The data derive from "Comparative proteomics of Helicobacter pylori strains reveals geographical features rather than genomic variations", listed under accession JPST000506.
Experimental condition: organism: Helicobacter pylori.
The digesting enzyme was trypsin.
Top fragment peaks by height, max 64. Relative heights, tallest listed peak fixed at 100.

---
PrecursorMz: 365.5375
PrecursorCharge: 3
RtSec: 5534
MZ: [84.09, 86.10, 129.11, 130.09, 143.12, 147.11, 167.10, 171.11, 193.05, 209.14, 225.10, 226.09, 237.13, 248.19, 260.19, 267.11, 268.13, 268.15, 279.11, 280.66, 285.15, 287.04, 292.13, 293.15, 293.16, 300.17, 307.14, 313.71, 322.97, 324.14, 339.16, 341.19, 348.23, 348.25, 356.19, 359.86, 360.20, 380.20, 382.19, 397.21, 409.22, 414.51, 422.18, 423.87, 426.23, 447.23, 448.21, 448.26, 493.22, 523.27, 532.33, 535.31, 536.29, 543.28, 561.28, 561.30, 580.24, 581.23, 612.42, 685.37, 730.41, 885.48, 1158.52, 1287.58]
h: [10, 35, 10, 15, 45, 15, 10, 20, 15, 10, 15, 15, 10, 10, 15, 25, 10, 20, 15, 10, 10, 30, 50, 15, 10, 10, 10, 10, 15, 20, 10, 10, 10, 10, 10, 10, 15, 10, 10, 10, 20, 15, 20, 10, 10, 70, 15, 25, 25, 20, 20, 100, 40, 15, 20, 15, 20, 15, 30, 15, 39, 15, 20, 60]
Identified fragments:
| m/z | ion |
|---|---|
| 147.11 | y1 |
| 535.31 | y4 |
| 268.15 | y4^2 |
| 300.17 | b3 |
| 447.23 | b4 |
| 280.66 | b5^2 |
| 426.23 | b7^2 |
| 130.09 | y1-NH3 |
| 543.28 | b5-NH3 |
| 359.86 | parent-NH3^3 |
Possible sequences: {"KGNFIPH(cam)PK": "toss-up, 40%"}
Precursor neutral mass: 1093.591 Da